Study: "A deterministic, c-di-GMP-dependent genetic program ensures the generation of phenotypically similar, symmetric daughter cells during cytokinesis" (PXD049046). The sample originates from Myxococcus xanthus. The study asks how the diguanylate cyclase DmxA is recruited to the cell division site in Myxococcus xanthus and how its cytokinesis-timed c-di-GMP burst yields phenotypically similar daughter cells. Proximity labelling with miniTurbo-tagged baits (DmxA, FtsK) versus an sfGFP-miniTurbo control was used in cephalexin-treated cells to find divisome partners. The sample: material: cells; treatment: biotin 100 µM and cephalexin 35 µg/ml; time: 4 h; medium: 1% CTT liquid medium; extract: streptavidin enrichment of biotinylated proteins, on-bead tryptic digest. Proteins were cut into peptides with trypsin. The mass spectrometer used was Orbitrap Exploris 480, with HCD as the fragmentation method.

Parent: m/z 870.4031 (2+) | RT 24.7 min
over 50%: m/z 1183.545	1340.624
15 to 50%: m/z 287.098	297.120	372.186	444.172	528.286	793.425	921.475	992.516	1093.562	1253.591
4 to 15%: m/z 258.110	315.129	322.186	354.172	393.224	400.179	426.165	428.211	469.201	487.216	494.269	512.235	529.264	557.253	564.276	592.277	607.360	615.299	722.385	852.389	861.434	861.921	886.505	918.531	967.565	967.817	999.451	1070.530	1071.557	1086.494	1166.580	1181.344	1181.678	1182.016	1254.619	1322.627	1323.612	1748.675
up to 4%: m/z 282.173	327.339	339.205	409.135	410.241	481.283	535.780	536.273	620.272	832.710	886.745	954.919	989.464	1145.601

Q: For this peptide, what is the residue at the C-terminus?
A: The residue is arginine (R).

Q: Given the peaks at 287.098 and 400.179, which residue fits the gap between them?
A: Observed difference: 113.081. Matching residue: leucine or isoleucine (L/I). Residue mass: 113.084.

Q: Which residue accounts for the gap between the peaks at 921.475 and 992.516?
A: The peaks are 71.041 apart, matching alanine (A) with residue mass 71.037.

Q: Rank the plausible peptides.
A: DGGGISC[+57.0215]TAQADLTAFR
Certainty: 0.99

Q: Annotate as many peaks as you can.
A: 322.186 = y2 +FR | 393.224 = y3 +A | 494.269 = y4 +T | 607.360 = y5 +L | 722.385 = y6 +D | 793.425 = y7 +A | 921.475 = y8 +Q | 992.516 = y9 +A | 1093.562 = y10 +T | 1253.591 = y11 +C[+57.0215] | 1340.624 = y12 +S | 287.098 = b4 | 400.179 = b5 +I | 487.216 = b6 +S | 1322.627 = y12-H2O | 1323.612 = y12-NH3 | 469.201 = b6-H2O | 372.186 = a5 | 428.211 = QADL internal
Probably mixed in: EGQEIPPFYDSMQAK (2+, m/z 870.40): 315.129 = b3 | 444.172 = b4 | 557.253 = b5 | 564.276 = y5 | 1086.494 = y9 | 1183.545 = y10